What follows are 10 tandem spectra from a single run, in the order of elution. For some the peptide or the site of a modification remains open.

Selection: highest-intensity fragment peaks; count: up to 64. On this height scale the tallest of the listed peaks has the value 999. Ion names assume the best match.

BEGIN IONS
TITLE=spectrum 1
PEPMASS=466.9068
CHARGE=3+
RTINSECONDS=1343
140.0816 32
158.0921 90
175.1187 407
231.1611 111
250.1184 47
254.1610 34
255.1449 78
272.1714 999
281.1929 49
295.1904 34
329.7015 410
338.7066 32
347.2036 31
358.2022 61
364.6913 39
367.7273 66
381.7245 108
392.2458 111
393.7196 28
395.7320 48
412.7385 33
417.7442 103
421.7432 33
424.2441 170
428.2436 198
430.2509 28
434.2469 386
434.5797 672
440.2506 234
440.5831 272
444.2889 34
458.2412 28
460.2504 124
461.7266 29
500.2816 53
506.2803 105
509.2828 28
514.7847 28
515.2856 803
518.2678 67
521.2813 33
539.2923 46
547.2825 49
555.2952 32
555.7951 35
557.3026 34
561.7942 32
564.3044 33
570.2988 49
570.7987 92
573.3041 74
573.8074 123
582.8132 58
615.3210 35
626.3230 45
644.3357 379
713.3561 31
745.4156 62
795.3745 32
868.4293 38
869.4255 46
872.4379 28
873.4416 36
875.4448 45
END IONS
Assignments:
  175.1187 y1 +R
  272.1714 y2 +P
  231.1611 b1^2 +(tmtpro)-R
  381.7245 b4^2 +ATE
  430.2509 b5^2 +P
  158.0921 y1-NH3
  254.1610 y2-H2O
  255.1449 y2-NH3
  539.2923 y5-H3PO4
  745.4156 b4-NH3
  515.2856 b7-H3PO4^2
  434.2469 p-H3PO4^3
Interpretation: (tmtpro)-RATEPST(ph)PR 95%
Modifications: a TMTpro tag on the N-terminus and phosphorylation on T7
Formula: C49[13C]7H97N16[15N]2O21P
Monoisotopic mass: 1397.6989 Da
Error: -0.2 ppm

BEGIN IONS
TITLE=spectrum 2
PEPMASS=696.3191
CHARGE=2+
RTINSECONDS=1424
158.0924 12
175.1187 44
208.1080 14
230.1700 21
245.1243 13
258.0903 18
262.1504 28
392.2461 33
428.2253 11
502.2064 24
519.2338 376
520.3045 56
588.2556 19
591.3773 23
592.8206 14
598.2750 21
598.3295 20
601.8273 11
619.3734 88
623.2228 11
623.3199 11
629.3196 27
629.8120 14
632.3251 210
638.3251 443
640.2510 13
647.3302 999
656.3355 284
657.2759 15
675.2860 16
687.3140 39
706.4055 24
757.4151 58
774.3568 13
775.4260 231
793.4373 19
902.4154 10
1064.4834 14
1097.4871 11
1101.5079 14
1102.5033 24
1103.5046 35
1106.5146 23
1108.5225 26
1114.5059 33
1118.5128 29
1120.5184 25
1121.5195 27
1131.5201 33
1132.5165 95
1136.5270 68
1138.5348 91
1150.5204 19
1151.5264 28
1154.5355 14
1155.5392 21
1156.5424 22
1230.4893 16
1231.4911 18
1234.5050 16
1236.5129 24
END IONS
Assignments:
  175.1187 y1 +R
  262.1504 y2 +S
  519.2338 y4 +PC(cam)
  392.2461 b1 +(tmtpro)-S
  520.3045 b2 +Q
  619.3734 b3 +V
  706.4055 b4 +S
  158.0924 y1-NH3
  245.1243 y2-NH3
  502.2064 y4-NH3
  588.2556 y5-H3PO4
  675.2860 y6-H3PO4
  774.3568 y7-H3PO4
  902.4154 y8-H3PO4
  775.4260 b5-H3PO4
  591.3773 a3
  647.3302 p-H3PO4^2
  687.3140 p-H2O^2
  258.0903 int(PC(cam))
Interpretation: (tmtpro)-SQVSS(ph)PC(cam)SR 99%
Modifications: a TMTpro tag on the N-terminus, phosphorylation on S5 and carbamidomethylation on C7
Formula: C46[13C]7H92N15[15N]2O22PS
Monoisotopic mass: 1390.6237 Da
Error: -0.0 ppm
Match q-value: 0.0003

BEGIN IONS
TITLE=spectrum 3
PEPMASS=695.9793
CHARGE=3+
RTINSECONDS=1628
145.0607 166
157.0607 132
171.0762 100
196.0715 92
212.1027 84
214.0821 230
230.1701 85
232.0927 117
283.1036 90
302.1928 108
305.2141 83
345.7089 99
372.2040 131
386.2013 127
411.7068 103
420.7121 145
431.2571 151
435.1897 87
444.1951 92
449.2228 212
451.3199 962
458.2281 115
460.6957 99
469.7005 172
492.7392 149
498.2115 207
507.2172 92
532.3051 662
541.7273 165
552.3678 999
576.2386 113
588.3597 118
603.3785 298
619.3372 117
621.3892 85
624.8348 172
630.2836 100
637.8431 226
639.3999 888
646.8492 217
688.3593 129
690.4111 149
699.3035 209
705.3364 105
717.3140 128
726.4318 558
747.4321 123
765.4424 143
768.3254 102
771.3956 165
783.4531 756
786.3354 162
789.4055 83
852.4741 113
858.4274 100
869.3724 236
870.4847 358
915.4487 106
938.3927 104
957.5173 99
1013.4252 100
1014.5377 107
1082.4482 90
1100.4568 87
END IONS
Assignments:
  451.3199 y1 +K(tmtpro)
  552.3678 y2 +T
  639.3999 y3 +S
  726.4318 y4 +S
  783.4531 y5 +G
  870.4847 y6 +S
  957.5173 y7 +S
  1014.5377 y8 +G
  630.2836 b3 +(tmtpro)-GS(ph)T
  717.3140 b4 +S
  621.3892 y3-H2O
  765.4424 y5-H2O
  852.4741 y6-H2O
  431.2571 b2-H3PO4
  532.3051 b3-H3PO4
  619.3372 b4-H3PO4
  699.3035 b4-H2O
  786.3354 b5-H3PO4
  145.0607 int(SG)
  214.0821 int(SGS-H2O)
  232.0927 int(SGS)
  305.2141 tag ion
Interpretation: (tmtpro)-GS(ph)TSS(ph)TSGSSGSSTK(tmtpro) 80%; (tmtpro)-GS(ph)TSST(ph)SGSSGSSTK(tmtpro) 10%
The site of the modification is ambiguous.

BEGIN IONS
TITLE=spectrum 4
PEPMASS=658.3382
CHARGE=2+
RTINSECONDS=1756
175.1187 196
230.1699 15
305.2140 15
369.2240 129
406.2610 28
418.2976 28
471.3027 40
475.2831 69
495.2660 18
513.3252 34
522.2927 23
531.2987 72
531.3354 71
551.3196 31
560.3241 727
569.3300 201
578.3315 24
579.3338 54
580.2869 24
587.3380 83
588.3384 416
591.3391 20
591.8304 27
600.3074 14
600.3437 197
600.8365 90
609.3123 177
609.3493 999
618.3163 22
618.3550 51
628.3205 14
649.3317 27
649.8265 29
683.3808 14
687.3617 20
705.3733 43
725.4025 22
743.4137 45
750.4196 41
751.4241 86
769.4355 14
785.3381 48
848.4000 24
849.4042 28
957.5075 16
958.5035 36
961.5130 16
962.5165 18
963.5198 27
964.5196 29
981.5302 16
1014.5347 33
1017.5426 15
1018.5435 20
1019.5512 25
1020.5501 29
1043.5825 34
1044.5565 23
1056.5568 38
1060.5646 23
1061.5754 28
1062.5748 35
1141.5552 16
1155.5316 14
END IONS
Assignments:
  175.1187 y1 +R
  531.3354 y4 +SLR
  743.4137 y6 +PD
  406.2610 b1 +(tmtpro)-T
  785.3381 b4 +S(ph)PD
  1141.5552 b7 +SLR
  513.3252 y4-H2O
  725.4025 y6-H2O
  475.2831 b2-H3PO4
  687.3617 b4-H3PO4
  1043.5825 b7-H3PO4
  522.2927 b7-H3PO4^2
  609.3493 p-H3PO4^2
  649.3317 p-H2O^2
  649.8265 p-NH3^2
  305.2140 tag ion
Interpretation: (tmtpro)-TS(ph)PDSLRR 95%
Modifications: a TMTpro tag on the N-terminus and phosphorylation on S2
Formula: C45[13C]7H92N15[15N]2O20P
Monoisotopic mass: 1314.6618 Da
Error: +0.1 ppm
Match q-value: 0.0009

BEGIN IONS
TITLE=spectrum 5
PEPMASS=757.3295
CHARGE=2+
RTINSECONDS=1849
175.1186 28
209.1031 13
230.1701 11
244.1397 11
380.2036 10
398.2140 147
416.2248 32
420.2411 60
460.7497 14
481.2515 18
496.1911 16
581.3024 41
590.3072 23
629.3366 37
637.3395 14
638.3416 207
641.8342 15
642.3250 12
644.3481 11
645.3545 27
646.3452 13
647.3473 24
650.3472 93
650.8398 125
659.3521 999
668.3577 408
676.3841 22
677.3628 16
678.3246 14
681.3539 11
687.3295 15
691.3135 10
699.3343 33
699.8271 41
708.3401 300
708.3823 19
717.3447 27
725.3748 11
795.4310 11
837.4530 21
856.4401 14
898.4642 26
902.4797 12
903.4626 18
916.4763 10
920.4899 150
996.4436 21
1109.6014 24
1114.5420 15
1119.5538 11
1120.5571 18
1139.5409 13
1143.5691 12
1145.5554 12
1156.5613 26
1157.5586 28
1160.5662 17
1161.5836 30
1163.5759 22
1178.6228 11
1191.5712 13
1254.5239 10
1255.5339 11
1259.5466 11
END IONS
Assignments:
  175.1186 y1 +R
  496.1911 y4 +PGS(ph)
  420.2411 b1 +(tmtpro)-D
  681.3539 b3 +FN
  837.4530 b4 +R
  244.1397 y2-H3PO4
  398.2140 y4-H3PO4
  996.4436 y8-H3PO4
  920.4899 b5-H3PO4
  460.7497 b5-H3PO4^2
  708.3401 p-H3PO4^2
Interpretation: (tmtpro)-DFNRT(ph)PGS(ph)R 99%
Modifications: a TMTpro tag on the N-terminus, phosphorylation on T5 and phosphorylation on S8
Formula: C51[13C]7H95N17[15N]2O24P2
Monoisotopic mass: 1512.6448 Da
Error: -0.2 ppm
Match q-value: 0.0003

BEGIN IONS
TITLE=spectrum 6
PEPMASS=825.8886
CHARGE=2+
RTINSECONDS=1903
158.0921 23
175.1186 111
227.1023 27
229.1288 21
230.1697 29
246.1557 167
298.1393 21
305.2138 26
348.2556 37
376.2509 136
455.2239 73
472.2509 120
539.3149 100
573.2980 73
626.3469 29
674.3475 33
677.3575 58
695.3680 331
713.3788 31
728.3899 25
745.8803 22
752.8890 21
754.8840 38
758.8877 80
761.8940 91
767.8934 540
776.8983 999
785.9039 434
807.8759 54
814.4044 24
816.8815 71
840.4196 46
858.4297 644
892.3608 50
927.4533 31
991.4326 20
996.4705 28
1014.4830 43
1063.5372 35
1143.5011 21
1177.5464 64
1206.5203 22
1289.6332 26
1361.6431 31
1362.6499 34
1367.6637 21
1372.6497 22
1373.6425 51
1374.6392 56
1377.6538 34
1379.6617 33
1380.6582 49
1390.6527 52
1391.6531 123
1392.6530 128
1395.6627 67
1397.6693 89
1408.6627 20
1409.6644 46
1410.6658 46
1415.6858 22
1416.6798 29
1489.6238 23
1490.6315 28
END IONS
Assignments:
  175.1186 y1 +R
  246.1557 y2 +A
  472.2509 y4 +PE
  573.2980 y5 +T
  674.3475 y6 +T
  858.4297 y8 +PS
  376.2509 b1 +(tmtpro)-A
  539.3149 b2 +Y
  626.3469 b3 +S
  158.0921 y1-NH3
  229.1288 y2-NH3
  455.2239 y4-NH3
  840.4196 y8-H2O
  927.4533 y9-H3PO4
  1014.4830 y10-H3PO4
  1177.5464 y11-H3PO4
  695.3680 b4-H3PO4
  348.2556 a1
  776.8983 p-H3PO4^2
  816.8815 p-H2O^2
  227.1023 int(PE)
  298.1393 int(PEA)
  305.2138 tag ion
Interpretation: (tmtpro)-AYSS(ph)PSTTPEAR 95%
Modifications: a TMTpro tag on the N-terminus and phosphorylation on S4
Formula: C61[13C]7H109N16[15N]2O27P
Monoisotopic mass: 1649.7623 Da
Error: +0.2 ppm

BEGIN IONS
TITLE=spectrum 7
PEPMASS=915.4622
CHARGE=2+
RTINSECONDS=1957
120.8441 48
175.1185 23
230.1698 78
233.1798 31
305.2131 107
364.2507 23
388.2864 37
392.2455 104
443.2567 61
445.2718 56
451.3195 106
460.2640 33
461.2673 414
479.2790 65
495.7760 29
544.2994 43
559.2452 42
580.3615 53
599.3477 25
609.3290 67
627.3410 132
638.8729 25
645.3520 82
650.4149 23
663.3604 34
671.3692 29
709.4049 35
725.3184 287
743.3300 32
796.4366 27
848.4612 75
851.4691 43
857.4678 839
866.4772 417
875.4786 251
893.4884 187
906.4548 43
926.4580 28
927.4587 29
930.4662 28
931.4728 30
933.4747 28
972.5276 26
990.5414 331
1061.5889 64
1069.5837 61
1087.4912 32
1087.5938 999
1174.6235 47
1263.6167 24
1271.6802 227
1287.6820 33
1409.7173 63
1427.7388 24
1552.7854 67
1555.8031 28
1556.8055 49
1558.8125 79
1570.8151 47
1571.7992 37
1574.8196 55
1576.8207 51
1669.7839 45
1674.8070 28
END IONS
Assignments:
  451.3195 y1 +K(tmtpro)
  580.3615 y2 +E
  709.4049 y3 +E
  796.4366 y4 +S
  893.4884 y5 +P
  990.5414 y6 +P
  495.7760 y6^2
  1087.5938 y7 +P
  544.2994 y7^2
  1174.6235 y8 +S
  1271.6802 y9 +P
  392.2455 b1 +(tmtpro)-S
  559.2452 b2 +S(ph)
  743.3300 b4 +PS
  875.4786 y5-H2O
  972.5276 y6-H2O
  1069.5837 y7-H2O
  627.3410 y9-H2O^2
  461.2673 b2-H3PO4
  645.3520 b4-H3PO4
  725.3184 b4-H2O
  364.2507 a1
  866.4772 p-H3PO4^2
  906.4548 p-H2O^2
  305.2131 tag ion
Interpretation: (tmtpro)-SS(ph)PSPPPSEEK(tmtpro) 99%
Modifications: a TMTpro tag on the N-terminus, phosphorylation on S2 and a TMTpro tag on K11
Formula: C64[13C]14H127N14[15N]4O29P
Monoisotopic mass: 1828.9105 Da
Error: -0.4 ppm
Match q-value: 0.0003

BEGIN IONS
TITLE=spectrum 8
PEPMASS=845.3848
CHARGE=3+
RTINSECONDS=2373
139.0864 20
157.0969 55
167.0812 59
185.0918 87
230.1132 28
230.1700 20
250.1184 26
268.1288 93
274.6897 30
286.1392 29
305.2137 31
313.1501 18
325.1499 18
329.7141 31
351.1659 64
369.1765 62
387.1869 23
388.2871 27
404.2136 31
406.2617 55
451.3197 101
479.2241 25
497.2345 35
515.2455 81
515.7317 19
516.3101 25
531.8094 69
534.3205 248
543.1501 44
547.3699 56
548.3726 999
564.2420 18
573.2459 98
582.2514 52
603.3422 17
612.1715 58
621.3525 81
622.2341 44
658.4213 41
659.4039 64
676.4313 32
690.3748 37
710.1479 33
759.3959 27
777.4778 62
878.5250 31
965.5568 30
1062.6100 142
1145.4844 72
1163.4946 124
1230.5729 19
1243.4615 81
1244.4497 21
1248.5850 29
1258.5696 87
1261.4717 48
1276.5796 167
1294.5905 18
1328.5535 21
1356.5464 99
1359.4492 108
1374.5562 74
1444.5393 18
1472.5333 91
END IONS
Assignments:
  451.3197 y1 +K(tmtpro)
  548.3726 y2 +P
  274.6897 y2^2
  676.4313 y3 +Q
  777.4778 y4 +T
  878.5250 y5 +T
  965.5568 y6 +S
  1062.6100 y7 +P
  531.8094 y7^2
  406.2617 b1 +(tmtpro)-T
  534.3205 b2 +Q
  621.3525 b3 +S
  1359.4492 b8
  1472.5333 b9 +L
  658.4213 y3-H2O
  659.4039 y3-NH3
  516.3101 b2-H2O
  603.3422 b3-H2O
  690.3748 b4-H3PO4
  1261.4717 b8-H3PO4
  1374.5562 b9-H3PO4
  1444.5393 a9
  157.0969 int(PS-CO)
  167.0812 int(PS-H2O)
  185.0918 int(PS)
  230.1132 int(TQ)
  268.1288 int(PST-H2O)
  286.1392 int(PST)
  387.1869 int(PSTT)
  515.2455 int(PSTTQ)
  305.2137 tag ion
Interpretation: (tmtpro)-TQSS(ph)S(ph)C(cam)EDLPSTTQPK(tmtpro) 95%
Modifications: a TMTpro tag on the N-terminus, phosphorylation on S4, phosphorylation on S5, carbamidomethylation on C6 and a TMTpro tag on K16
Formula: C86[13C]14H168N22[15N]4O43P2S
Monoisotopic mass: 2533.1306 Da
Error: +0.8 ppm
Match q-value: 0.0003

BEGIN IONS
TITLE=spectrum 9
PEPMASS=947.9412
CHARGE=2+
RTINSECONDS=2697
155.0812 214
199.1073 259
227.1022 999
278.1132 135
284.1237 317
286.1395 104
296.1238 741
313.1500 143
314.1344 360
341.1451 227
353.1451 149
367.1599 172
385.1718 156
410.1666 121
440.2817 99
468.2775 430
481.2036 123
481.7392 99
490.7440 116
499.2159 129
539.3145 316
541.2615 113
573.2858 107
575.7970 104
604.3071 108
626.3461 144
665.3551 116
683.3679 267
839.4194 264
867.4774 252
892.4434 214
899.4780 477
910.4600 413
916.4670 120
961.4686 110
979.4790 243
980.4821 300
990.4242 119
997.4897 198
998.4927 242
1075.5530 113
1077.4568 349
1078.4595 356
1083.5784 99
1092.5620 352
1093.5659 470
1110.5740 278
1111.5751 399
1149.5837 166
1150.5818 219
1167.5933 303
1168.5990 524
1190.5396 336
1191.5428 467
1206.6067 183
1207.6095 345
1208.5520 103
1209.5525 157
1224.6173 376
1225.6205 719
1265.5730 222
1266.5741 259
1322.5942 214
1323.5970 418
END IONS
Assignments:
  573.2858 y6
  468.2775 b1 +(tmtpro)-Y
  539.3145 b2 +A
  626.3461 b3 +S
  683.3679 b4 +G
  1208.5520 b9
  1265.5730 b10 +G
  1322.5942 b11 +G
  665.3551 b4-H2O
  839.4194 b6-H3PO4
  910.4600 b7-H3PO4
  990.4242 b7-H2O
  997.4897 b8-H3PO4
  1077.4568 b8-H2O
  1110.5740 b9-H3PO4
  1190.5396 b9-H2O
  1167.5933 b10-H3PO4
  1224.6173 b11-H3PO4
  440.2817 a1
  284.1237 int(GPE)
  296.1238 int(PES-H2O)
  314.1344 int(PES)
  341.1451 int(GGPE)
  385.1718 int(PESA)
  998.4927 b8-H3PO4 iso1
  1078.4595 b8-H2O iso1
  1191.5428 b9-H2O iso1
  1266.5741 b10 iso1
Interpretation: (tmtpro)-YASGS(ph)SASLGGPESAVA 75%; (tmtpro)-YASGSS(ph)ASLGGPESAVA 20%
The site of the modification is ambiguous.

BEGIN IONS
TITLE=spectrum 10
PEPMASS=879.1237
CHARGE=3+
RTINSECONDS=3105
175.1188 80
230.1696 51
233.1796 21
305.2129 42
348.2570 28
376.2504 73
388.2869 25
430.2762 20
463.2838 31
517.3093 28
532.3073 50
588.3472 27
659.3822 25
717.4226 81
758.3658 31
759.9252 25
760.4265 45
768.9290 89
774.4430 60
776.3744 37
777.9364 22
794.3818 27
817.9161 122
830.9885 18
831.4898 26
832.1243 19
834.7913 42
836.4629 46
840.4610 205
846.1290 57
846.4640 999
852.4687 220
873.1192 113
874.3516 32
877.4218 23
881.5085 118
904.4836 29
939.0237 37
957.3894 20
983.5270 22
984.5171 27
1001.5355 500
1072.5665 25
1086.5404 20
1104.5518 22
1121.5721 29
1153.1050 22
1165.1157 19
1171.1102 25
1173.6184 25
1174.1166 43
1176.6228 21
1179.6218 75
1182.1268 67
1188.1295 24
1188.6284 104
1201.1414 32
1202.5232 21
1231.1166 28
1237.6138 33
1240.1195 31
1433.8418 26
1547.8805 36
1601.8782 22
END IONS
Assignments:
  175.1188 y1 +R
  430.2762 y4 +GVV
  517.3093 y5 +S
  588.3472 y6 +A
  659.3822 y7 +A
  760.4265 y8 +T
  904.4836 y10 +GS
  1001.5355 y11 +P
  1433.8418 y12 +K(tmtpro)
  717.4226 y12^2
  1547.8805 y13 +N
  774.4430 y13^2
  830.9885 y14^2 +L
  881.5085 y15^2 +T
  939.0237 y16^2 +D
  376.2504 b1 +(tmtpro)-A
  463.2838 b2 +S
  874.3516 b5 +S(ph)ED
  1202.5232 b8 +TLN
  817.9161 b9^2 +K(tmtpro)
  1231.1166 b19^2
  983.5270 y11-H2O
  984.5171 y11-NH3
  532.3073 b3-H3PO4
  776.3744 b5-H3PO4
  877.4218 b6-H3PO4
  957.3894 b6-H2O
  1104.5518 b8-H3PO4
  768.9290 b9-H3PO4^2
  1182.1268 b19-H3PO4^2
  348.2570 a1
  846.4640 p-H3PO4^3
  873.1192 p-H2O^3
  305.2129 tag ion
  831.4898 y14^2 iso1
Interpretation: (tmtpro)-ASS(ph)EDTLNK(tmtpro)PGSTAASGVVR 95%
Modifications: a TMTpro tag on the N-terminus, phosphorylation on S3 and a TMTpro tag on K9
Formula: C95[13C]14H186N27[15N]4O41P
Monoisotopic mass: 2634.3511 Da
Error: -0.7 ppm
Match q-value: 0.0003

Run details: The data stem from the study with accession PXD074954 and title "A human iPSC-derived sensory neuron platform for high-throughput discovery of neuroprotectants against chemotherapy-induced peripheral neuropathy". Origin (species): Homo sapiens. The study builds a human iPSC-derived sensory neuron model of paclitaxel-induced axon degeneration and screens kinase inhibitors for neuroprotection, identifying STE20 kinases (MAP4K4, MINK1, TNIK) as targets. This dataset holds the 24 high-pH reversed-phase fractions of one TMTpro 18plex phosphoproteome multiplex, in which the compared conditions are mixed within each run. Conditions of this sample: run type: fraction series; extract: Fe-NTA phosphopeptide enrichment; fraction: 9. The digest was prepared with trypsin. Fragment spectra were generated by HCD and measured on Orbitrap Ascend.